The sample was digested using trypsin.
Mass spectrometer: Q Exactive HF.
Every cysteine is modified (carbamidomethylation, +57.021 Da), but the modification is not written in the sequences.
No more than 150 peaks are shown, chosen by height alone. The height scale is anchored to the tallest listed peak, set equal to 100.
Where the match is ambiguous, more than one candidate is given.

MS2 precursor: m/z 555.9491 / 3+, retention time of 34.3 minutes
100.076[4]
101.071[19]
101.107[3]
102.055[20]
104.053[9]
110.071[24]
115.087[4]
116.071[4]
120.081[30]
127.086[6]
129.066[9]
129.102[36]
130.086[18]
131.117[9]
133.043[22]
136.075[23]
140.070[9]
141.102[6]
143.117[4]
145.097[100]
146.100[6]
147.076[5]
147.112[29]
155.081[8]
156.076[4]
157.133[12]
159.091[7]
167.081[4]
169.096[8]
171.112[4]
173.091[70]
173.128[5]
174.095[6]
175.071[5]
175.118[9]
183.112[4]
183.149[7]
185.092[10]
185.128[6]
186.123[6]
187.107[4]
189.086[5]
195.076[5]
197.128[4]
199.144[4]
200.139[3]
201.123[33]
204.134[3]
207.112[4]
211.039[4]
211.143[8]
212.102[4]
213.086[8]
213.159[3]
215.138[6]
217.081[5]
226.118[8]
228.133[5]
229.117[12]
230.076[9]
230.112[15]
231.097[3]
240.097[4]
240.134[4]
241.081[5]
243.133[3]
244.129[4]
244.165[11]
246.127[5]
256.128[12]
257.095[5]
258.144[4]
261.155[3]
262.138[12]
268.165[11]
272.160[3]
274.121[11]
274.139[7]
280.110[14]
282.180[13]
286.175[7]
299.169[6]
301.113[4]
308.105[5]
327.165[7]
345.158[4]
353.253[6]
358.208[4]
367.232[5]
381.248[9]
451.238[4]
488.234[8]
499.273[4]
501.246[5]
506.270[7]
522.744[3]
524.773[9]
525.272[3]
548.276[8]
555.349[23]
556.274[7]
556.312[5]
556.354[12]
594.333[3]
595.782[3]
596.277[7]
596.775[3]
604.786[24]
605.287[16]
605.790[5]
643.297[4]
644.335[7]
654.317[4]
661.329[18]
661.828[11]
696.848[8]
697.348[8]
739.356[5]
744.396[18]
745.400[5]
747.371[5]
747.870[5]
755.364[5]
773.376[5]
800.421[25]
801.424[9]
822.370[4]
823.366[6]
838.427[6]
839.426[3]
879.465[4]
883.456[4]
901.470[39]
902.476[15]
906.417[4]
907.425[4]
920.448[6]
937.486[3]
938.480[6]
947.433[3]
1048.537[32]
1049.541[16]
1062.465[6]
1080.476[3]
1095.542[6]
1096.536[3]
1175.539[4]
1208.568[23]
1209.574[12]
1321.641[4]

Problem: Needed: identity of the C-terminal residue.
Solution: K = lysine.

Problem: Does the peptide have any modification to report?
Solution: No, none.

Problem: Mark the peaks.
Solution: 147.112 = y(1) +K | 262.138 = y(2) +D | 488.234 = y(4) +PE | 644.335 = y(5) +R | 800.421 = y(7) +GV | 901.470 = y(8) +T | 451.238 = y(8)(2+) | 1048.537 = y(9) +F | 524.773 = y(9)(2+) | 1208.568 = y(10) +C | 604.786 = y(10)(2+) | 1321.641 = y(11) +L | 661.329 = y(11)(2+) | 696.848 = y(12)(2+) +A | 747.371 = y(13)(2+) +T | 173.091 = b(2) +TA | 274.139 = b(3) +T | 129.102 = y(1)-H2O | 130.086 = y(1)-NH3 | 244.129 = y(2)-H2O | 883.456 = y(8)-H2O | 595.782 = y(10)-H2O(2+) | 596.277 = y(10)-NH3(2+) | 155.081 = b(2)-H2O | 256.128 = b(3)-H2O | 327.165 = b(4)-H2O | 145.097 = a(2) | 157.133 = int. AL-CO | 185.128 = int. AL | 240.134 = int. TGV-H2O | 246.127 = int. LC-CO | 258.144 = int. TGV | 268.165 = int. TAL-H2O | 274.121 = int. LC | 280.110 = int. CF-CO | 286.175 = int. TAL | 308.105 = int. CF | 345.158 = int. ALC | 101.107 = K immonium | 102.055 = E immonium | 120.081 = F immonium | 133.043 = C(cam) immonium | 146.100 = a(2) 13C | 174.095 = b(2) 13C | 525.272 = y(9)(2+) 13C | 596.775 = y(10)-NH3(2+) 13C | 605.287 = y(10)(2+) 13C | 605.790 = y(10)(2+) 13C2 | 661.828 = y(11)(2+) 13C | 697.348 = y(12)(2+) 13C | 747.870 = y(13)(2+) 13C | 801.424 = y(7) 13C | 902.476 = y(8) 13C | 1049.541 = y(9) 13C | 1209.574 = y(10) 13C

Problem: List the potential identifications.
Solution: TATALCFTGVRPEDK
ID confidence: confident

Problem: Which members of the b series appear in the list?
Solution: b2 and b3.